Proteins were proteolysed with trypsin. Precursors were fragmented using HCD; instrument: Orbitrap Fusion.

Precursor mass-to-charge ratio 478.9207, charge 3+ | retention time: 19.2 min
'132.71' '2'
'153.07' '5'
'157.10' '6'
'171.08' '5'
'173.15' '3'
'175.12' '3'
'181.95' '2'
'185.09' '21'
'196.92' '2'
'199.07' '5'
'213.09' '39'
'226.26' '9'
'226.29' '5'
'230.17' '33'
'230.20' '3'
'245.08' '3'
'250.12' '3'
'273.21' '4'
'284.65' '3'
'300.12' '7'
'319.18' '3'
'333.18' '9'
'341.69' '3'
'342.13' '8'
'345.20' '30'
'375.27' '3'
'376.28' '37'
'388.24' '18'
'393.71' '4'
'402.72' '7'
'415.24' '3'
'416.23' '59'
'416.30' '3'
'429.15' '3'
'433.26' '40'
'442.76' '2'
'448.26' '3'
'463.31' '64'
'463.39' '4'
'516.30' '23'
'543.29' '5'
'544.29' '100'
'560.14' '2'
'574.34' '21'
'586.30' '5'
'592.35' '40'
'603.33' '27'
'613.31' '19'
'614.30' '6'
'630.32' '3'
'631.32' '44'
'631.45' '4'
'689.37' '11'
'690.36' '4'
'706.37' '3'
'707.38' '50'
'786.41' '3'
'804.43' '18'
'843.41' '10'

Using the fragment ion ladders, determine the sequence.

The precursor sits at m/z 478.9207 with charge 3+, so the neutral mass is 1433.740 Da.

y ladder as read from the C-terminus, with water plus a proton (19.018) as the base:
y1 376.28: +357.26 = K(+229.16)
y2 463.31: +87.03 = S
y3 592.35: +129.04 = E
y4 707.38: +115.03 = D
y5 804.43: +97.05 = P
Mass difference, last y ion to MH+: 630.32 = an unresolved gap

The b ions, taken from the N-terminus, build up from a proton (1.007):
b1 345.20: +344.19 = D with the terminal +229.16
b2 416.23: +71.03 = A
b3 544.29: +128.06 = Q
b4 631.32: +87.03 = S
b6 843.41: +212.09 = tentatively D + P, order unknown
Final b -> MH+ less water: 573.33 = an unresolved gap

We match the spectrum to [TMT6plex]-DAQSPDESK[TMT6plex], calculated mass 1433.740 Da.

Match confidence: almost certain
Peak assignments:
internal-SP-CO	157.10
internal-SP	185.09
internal-PD	213.09
intact tag	230.17
internal-DE	245.08
internal-SPD	300.12
internal-PDE	342.13
b1	345.20
y1	376.28
a2	388.24
y5-H2O++	393.71
y5++	402.72
b2	416.23
y2	463.31
a3	516.30
b3	544.29
y3-H2O	574.34
y3	592.35
a4	603.33
b4-H2O	613.31
b4-NH3	614.30
b4	631.32
y4-H2O	689.37
y4	707.38
y5-H2O	786.41
y5	804.43
b6	843.41